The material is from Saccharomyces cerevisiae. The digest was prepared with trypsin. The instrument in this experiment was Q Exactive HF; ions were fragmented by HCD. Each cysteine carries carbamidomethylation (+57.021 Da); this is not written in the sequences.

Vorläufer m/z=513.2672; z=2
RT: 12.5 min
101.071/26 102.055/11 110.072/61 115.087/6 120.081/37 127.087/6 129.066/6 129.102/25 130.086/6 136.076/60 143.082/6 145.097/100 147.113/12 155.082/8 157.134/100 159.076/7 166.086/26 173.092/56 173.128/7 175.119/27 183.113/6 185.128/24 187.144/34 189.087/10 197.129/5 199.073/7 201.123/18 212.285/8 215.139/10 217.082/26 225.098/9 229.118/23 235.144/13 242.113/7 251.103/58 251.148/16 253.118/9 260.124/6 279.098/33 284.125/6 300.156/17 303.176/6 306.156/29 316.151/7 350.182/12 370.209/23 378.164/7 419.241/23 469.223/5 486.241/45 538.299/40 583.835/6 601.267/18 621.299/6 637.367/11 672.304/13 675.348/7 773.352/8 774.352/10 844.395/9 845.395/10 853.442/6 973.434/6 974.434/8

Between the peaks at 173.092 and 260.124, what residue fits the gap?
gap=87.032; residue=serine (S); residue mass=87.032

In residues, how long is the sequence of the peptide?
10 residues.

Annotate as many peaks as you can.
370.209 = y3 +HLT; 538.299 = y5 +PA; 637.367 = y6 +V; 853.442 = y8 +SE; 173.092 = b2 +TA; 260.124 = b3 +S; 102.055 = y1-H2O; 215.139 = y2-H2O; 155.082 = b2-H2O; 242.113 = b3-H2O; 145.097 = a2; 306.156 = internal PAH; 316.151 = internal SEV; 419.241 = internal PAHL; 110.072 = H immonium

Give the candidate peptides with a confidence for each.
TASEVPAHLT (99%)

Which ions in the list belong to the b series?
b2 and b3.